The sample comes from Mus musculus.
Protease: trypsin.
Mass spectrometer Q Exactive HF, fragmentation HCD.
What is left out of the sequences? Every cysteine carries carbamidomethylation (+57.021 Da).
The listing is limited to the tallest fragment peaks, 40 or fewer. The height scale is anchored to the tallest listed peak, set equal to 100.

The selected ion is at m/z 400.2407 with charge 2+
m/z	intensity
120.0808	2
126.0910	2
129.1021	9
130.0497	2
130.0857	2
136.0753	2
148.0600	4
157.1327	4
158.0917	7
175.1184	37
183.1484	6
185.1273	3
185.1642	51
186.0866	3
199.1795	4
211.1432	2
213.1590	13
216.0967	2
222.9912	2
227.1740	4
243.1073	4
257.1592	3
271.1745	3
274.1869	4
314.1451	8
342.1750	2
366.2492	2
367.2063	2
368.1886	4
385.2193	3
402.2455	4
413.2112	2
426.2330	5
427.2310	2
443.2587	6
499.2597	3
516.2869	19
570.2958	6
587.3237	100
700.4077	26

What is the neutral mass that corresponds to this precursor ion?
It is 798.467 Da, since (m/z − 1.00728) × 2 gives that value.

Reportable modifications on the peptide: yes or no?
No, there is none to report.

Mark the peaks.
175.1184 -> y1; 274.1869 -> y2; 402.2455 -> y3; 516.2869 -> y4; 587.3237 -> y5; 700.4077 -> y6; 213.1590 -> b2; 158.0917 -> y1-NH3; 257.1592 -> y2-NH3; 385.2193 -> y3-NH3; 499.2597 -> y4-NH3; 570.2958 -> y5-NH3; 185.1642 -> a2; 157.1327 -> internal LA-CO; 185.1273 -> internal LA; 186.0866 -> internal AN; 243.1073 -> internal NQ; 314.1451 -> internal ANQ; 342.1750 -> internal NQV; 413.2112 -> internal ANQV; 427.2310 -> internal LANQ

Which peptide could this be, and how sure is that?
VLANQVR (0.99)

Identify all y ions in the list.
y1, y2, y3, y4, y5 and y6.

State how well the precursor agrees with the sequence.
The error is -5.4 ppm relative to the theoretical m/z of 400.2429.

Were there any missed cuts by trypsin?
No, none.